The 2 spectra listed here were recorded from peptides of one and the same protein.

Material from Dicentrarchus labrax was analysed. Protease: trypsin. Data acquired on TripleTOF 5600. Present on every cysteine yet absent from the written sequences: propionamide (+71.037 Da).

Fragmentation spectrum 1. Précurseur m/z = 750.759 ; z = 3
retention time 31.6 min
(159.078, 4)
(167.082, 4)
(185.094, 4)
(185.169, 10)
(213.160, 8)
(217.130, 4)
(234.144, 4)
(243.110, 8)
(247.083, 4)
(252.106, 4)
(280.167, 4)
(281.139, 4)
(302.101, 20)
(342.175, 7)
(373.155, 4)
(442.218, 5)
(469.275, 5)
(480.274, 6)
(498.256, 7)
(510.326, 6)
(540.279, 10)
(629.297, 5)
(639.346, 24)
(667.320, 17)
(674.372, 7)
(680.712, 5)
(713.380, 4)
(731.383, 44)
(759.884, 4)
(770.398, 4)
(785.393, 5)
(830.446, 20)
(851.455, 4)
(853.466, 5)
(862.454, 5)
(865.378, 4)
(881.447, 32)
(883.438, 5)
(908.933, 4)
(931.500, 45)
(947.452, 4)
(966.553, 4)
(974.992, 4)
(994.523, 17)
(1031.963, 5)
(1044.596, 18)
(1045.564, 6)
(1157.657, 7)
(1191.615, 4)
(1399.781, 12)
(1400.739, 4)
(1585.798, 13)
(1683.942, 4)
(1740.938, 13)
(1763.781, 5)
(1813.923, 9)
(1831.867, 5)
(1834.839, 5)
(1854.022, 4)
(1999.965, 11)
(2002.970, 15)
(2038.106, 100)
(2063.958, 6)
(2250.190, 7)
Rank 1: LVPSLGGQVGGQIITVGGHFVSK
Confidence in the match: confident, 99%
Also possible: n/a
Peak annotations:
234.14,y2
480.27,y4
674.37,y6
731.38,y7
830.45,y8
931.50,y9
1044.60,y10
1157.66,y11
1399.78,y14
1683.94,y17
1740.94,y18
1854.02,y19
2038.11,y21
213.16,b2
510.33,b5
713.38,y7-H2O
862.45,y18-NH3 2+
243.11,internal-GGQ
342.18,internal-GGQV
540.28,internal-PSLGGQ

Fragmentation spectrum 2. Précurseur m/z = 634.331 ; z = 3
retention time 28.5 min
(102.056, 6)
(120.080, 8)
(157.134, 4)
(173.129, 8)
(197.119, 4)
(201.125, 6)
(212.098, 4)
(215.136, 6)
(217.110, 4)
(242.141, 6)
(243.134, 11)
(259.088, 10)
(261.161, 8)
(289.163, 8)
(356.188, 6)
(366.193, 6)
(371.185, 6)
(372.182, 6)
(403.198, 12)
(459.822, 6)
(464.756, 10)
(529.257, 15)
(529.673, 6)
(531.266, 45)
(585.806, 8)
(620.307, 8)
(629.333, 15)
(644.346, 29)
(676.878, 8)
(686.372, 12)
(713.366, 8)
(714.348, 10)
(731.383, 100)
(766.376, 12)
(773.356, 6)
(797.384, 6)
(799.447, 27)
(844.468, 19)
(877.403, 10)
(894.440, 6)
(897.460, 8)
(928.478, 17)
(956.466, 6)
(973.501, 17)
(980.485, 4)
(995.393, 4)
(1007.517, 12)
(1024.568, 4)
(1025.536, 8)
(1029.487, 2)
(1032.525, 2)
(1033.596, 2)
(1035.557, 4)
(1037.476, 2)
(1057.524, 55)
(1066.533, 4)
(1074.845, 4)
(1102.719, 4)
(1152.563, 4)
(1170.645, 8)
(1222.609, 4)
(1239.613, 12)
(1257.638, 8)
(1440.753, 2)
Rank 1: TPKDIMLEELSLQNNR
Confidence in the match: confident, 99%
Also possible: n/a
Peak annotations:
289.16,y2
403.20,y3
531.27,y4
644.35,y5
731.38,y6
366.19,y6 2+
844.47,y7
973.50,y8
799.45,b7
928.48,b8
1057.52,b9
529.26,b9 2+
585.81,b10 2+
1257.64,b11
629.33,b11 2+
713.37,y6-H2O
714.35,y6-NH3
956.47,y8-NH3
1239.61,b11-H2O
620.31,b11-H2O 2+
173.13,internal-LS-CO
201.13,internal-LS
243.13,internal-LE
102.06,imm E

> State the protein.
Synaptopodin 2-like protein (myoz1a, A0A8C4EC90).

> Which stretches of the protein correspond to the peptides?
TPKDIMLEELSLQNNR (145-160), LVPSLGGQVGGQIITVGGHFVSK (195-217).

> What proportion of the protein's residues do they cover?
Out of 410 residues, 39; that is 10%.